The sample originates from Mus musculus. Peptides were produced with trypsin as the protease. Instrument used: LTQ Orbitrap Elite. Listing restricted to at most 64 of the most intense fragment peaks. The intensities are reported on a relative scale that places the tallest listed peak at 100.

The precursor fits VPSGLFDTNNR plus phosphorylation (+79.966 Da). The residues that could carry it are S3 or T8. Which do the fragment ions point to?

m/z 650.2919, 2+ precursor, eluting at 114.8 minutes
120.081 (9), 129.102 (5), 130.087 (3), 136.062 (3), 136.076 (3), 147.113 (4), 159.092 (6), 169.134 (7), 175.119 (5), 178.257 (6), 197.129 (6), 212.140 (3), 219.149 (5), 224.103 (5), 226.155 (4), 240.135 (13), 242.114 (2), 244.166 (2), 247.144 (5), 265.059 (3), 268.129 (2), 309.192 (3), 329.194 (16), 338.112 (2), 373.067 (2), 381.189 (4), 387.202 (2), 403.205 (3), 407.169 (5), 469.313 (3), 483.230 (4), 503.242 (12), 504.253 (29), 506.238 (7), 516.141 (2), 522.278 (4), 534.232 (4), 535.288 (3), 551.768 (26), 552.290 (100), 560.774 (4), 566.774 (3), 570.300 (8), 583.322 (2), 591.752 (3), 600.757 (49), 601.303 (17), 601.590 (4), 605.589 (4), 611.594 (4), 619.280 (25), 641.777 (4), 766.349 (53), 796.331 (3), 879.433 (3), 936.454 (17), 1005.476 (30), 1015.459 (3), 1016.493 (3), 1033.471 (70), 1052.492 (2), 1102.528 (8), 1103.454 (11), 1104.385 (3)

The modification is on S3: VPS(ph)GLFDTNNR. Fits S3, not T8: y4 at 504.253, y5 at 619.280 and y6 at 766.349.

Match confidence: 0.99
Assigned peaks:
- y6, 766.349
- y10++, 600.757
- y9-H3PO4, 1005.476
- y4, 504.253
- y10-H3PO4++, 551.768
- y5, 619.280
- precursor-H3PO4++, 601.303
- y8, 936.454
- y9-H3PO4++, 503.242
- y9, 1103.454
- imm(F), 120.081
- y10-H3PO4, 1102.528
- a2, 169.134
- a5, 506.238
- b2, 197.129
- y1, 175.119
- b5, 534.232
- precursor-NH3++, 641.777
- b7, 796.331
- y7, 879.433
- y10-H2O++, 591.752
- PS(ph) internal, 265.059
- y3, 403.205
- b6-H3PO4, 583.322
- S(ph)GL internal, 338.112